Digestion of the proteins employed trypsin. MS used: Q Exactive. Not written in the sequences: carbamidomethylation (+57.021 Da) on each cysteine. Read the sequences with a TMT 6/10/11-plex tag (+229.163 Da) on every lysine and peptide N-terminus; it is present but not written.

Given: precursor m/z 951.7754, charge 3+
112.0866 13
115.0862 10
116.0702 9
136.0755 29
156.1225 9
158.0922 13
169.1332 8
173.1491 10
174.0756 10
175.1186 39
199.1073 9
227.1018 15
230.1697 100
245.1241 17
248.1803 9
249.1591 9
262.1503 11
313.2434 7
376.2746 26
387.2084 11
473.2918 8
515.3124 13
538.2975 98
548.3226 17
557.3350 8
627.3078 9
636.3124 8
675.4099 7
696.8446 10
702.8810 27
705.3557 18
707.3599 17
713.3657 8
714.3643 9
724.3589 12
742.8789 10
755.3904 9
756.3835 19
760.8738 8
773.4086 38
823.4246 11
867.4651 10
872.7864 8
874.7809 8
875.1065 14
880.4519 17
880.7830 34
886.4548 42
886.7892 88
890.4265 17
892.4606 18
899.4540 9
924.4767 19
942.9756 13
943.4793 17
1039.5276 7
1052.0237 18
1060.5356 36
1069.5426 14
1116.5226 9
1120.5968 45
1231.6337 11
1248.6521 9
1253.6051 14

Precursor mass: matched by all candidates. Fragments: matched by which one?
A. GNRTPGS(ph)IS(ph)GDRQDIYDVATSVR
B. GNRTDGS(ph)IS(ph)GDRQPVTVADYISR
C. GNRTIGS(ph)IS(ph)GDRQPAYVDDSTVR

Option B.

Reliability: 99%
Peak identities: {"imm R-NH3": 112.0866, "imm Y": 136.0755, "y1-NH3": 158.0922, "y1": 175.1186, "tag ion": 230.1697, "y2-NH3": 245.1241, "y2": 262.1503, "b5²⁺": 387.2084, "y4": 538.2975, "b3": 557.3350, "y12²⁺": 702.8810, "y6": 724.3589, "b5-H2O": 755.3904, "b5-NH3": 756.3835, "b5": 773.4086, "y7": 823.4246, "b7-H3PO4": 899.4540, "y8": 924.4767, "y10": 1120.5968, "y11-NH3": 1231.6337, "y11": 1248.6521}